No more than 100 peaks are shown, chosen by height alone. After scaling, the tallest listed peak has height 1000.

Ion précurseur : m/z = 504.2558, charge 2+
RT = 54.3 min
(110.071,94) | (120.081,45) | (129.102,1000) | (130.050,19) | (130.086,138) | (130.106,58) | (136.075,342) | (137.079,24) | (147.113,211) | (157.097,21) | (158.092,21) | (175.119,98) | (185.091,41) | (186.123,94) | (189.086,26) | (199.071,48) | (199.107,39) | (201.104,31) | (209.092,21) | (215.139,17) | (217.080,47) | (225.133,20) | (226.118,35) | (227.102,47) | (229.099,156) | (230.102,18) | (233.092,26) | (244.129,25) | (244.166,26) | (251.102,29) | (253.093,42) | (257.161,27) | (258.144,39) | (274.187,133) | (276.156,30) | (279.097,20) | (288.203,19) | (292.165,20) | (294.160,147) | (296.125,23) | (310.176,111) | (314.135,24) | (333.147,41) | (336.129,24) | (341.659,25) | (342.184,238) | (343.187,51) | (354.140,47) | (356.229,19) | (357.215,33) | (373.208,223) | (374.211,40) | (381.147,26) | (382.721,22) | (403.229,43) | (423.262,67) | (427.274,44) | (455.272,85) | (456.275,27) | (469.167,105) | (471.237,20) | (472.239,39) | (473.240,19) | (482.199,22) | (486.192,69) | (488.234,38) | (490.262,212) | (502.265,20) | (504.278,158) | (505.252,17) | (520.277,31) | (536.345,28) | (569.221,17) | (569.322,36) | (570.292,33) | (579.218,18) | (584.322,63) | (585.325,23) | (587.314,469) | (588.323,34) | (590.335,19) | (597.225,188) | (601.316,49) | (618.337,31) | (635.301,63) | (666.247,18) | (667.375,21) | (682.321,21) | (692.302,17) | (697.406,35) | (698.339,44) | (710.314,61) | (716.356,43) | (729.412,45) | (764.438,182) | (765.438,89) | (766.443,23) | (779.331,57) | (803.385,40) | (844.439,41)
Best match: YDKIDPEK
Conf.: secure
Alternatives: none
Molecular formula: C45H70N10O16 | Calculated mass: 1006.4971 Da | Intensity explained: 35% | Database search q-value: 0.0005 | Source protein: Acyl carrier protein, mitochondrial (Ndufab1, Q9CR21) | Species: Mus musculus | Precursor neutral mass: 1006.497 Da | Peptide ends: one end was not made by the enzyme | Residues whose order the peaks leave open: none
Assigned peaks: y1-H2O (129.102) | y1-NH3 (130.086) | y1-H2O 13C (130.106) | Imm-Y (136.075) | Imm-Y 13C (137.079) | y1 (147.113) | a2 (251.102) | y2-H2O (258.144) | y2 (276.156) | b2 (279.097) | y3 (373.208) | y3 13C (374.211) | y4 (488.234) | b4-H2O (502.265) | b4 (520.277) | y5 (601.316) | b5 (635.301) | y6 (729.412) | y7 (844.439)

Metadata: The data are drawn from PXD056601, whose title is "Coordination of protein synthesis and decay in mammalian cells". Species of origin: Mus musculus. Protease: trypsin. Setup: Orbitrap Exploris 480, HCD.